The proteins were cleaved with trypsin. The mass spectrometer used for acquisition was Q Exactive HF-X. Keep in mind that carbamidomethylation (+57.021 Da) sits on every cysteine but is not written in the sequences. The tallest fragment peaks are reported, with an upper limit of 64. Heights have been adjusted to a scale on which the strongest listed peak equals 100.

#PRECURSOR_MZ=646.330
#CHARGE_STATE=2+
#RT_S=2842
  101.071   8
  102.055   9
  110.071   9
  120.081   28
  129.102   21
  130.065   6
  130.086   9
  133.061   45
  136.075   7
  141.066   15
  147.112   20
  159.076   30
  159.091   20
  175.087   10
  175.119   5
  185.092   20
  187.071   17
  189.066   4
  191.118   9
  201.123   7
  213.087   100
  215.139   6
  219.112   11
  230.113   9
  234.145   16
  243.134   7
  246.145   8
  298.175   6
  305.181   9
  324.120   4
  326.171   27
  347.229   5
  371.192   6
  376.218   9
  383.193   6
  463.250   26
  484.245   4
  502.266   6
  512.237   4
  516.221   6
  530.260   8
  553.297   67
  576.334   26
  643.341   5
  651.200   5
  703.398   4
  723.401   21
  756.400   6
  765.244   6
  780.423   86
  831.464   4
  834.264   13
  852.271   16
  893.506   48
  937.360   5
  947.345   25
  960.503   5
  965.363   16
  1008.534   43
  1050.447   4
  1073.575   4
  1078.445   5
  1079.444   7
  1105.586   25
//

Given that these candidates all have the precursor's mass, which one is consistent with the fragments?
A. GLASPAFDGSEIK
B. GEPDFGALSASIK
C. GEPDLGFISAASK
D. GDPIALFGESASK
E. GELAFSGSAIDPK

(C)
Per candidate, the matched b and y ions number 1 for A, 7 for B, 14 for C, 4 for D and 5 for E.

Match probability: 0.99
Fragment ions:
mz,ion
147.112,y1+ +K
234.145,y2+ +S
305.181,y3+ +A
376.218,y4+ +A
463.250,y5+ +S
576.334,y6+ +I
723.401,y7+ +F
780.423,y8+ +G
893.506,y9+ +L
1008.534,y10+ +D
1105.586,y11+ +P
553.297,y11++
187.071,b2+ +GE
512.237,b5+ +PDL
129.102,y1-H2O+
130.086,y1-NH3+
159.076,a2+
185.092,int. PD-CO
201.123,int. IS
213.087,int. PD
230.113,int. SAA
326.171,int. PDL
383.193,int. PDLG
530.260,int. PDLGF
643.341,int. PDLGFI
102.055,E immonium
120.081,F immonium